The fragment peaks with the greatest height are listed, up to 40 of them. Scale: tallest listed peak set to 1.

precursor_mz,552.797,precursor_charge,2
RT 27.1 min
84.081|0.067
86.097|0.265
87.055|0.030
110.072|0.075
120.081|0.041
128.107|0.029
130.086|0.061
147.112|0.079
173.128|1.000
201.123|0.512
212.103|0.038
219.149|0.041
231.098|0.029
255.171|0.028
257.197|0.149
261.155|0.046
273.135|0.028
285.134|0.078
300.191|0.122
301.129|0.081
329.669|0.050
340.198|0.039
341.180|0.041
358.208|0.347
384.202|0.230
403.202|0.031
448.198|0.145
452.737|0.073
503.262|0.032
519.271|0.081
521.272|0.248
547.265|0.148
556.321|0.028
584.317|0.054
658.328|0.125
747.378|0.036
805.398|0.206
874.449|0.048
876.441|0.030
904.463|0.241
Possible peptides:
1. SIVFHYPNK	99%
Mods: none
Molecular formula: C53H77N13O13
Theoretical neutral mass: 1103.5764 Da
Explained intensity: 91%
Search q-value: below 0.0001
Precursor neutral mass: 1103.579 Da
Fragment matches:
mz,ion
173.128,a2
201.123,b2
358.208,y3
86.097,imm(L/I)
521.272,y4
904.463,y7
384.202,int(VFH)
805.398,y6
547.265,int(VFHY)
448.198,int(FHY)
658.328,y5
300.191,b3
301.129,int(HY)
147.112,y1
285.134,int(FH)
110.072,imm(H)
452.737,y7(2+)
84.081,imm(K-NH3)
130.086,y1-NH3
584.317,b5
329.669,y5(2+)
261.155,y2
120.081,imm(F)
341.180,y3-NH3
340.198,y3-H2O
212.103,int(PN)
747.378,b6
503.262,y4-H2O
403.202,y6(2+)
87.055,imm(N)
273.135,int(HY-CO)
556.321,a5

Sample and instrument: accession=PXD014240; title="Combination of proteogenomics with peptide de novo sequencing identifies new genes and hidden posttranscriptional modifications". Taxon: Sordaria macrospora. Conditions of this sample: strain: R19027 (wild type); genotype: wild type; genome: PRJNA391581; material: mycelium; time: 7 days; medium: BMM liquid medium; method: trypsin digestion, pH 8. The digestion used trypsin.